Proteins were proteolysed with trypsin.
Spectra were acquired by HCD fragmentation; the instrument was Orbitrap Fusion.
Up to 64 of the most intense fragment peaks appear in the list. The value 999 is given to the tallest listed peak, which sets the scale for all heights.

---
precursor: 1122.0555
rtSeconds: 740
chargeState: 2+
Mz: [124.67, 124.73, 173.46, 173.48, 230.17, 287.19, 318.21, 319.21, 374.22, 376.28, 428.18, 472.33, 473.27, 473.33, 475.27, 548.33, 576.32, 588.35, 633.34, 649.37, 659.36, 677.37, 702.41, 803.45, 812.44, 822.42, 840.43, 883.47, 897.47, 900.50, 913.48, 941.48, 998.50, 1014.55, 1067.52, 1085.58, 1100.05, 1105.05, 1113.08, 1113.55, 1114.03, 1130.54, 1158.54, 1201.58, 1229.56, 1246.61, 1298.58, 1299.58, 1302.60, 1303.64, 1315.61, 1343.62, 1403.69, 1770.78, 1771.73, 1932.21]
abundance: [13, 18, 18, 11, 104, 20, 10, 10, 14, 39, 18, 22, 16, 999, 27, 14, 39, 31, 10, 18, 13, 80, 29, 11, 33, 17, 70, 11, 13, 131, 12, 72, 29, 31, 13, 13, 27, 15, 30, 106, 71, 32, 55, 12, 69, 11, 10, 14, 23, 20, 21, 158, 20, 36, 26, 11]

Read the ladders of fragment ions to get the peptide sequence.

The precursor, m/z 1122.0555 with charge state 2+, has neutral mass 2242.096 Da.

y ladder, read from the C-terminal end, beginning with water plus a proton (19.018):
y1 376.28: +357.26 = K(+229.16)
y2 473.33: +97.05 = P
y3 588.35: +115.02 = D
y4 702.41: +114.06 = N
y5 803.45: +101.04 = T
y6 900.50: +97.05 = P
y7 1014.55: +114.05 = N
y8 1085.58: +71.03 = A
y(n) 1403.69: +318.11 = unidentified residues
Difference between MH+ and the last y ion: 839.41 = unidentified residues

The b series goes from the N-terminus, and its starting value is a proton (1.007):
b1 287.19: +286.18 = G with the terminal +229.16
b2 374.22: +87.03 = S
b3 475.27: +101.05 = T
b4 576.32: +101.05 = T
b5 677.37: +101.05 = T
b6 840.43: +163.06 = Y
b7 941.48: +101.05 = T
b8 998.50: +57.02 = G
b9 1158.54: +160.04 = C(+57.02)
b10 1229.56: +71.02 = A
b11 1343.62: +114.06 = N
b(n) 1770.78: +427.16 = unidentified residues
MH+ - H2O - last b ion: 454.31 = possibly K(+229.16) + P

The peptide (+229.16)-GSTTTYTGC(+57.02)ANPTNDPK(+229.16) is the match, with a theoretical mass of 2242.094 Da.

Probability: 0.99
Ions assigned:
y1 376.28
y2 473.33
y3 588.35
y4 702.41
y5 803.45
y6 900.50
y7 1014.55
y8 1085.58
y11 1403.69
b1 287.19
b2 374.22
b3 475.27
b4 576.32
b5 677.37
b6 840.43
b7 941.48
b8 998.50
b9 1158.54
b10 1229.56
b11 1343.62
b15 1770.78
y6-NH3 883.47
b5-H2O 659.36
b6-H2O 822.42
a4 548.33
a5 649.37
a6 812.44
a7 913.48
a9 1130.54
a10 1201.58
prec-NH3^2+ 1113.55
internal PTND 428.18
intact tag 230.17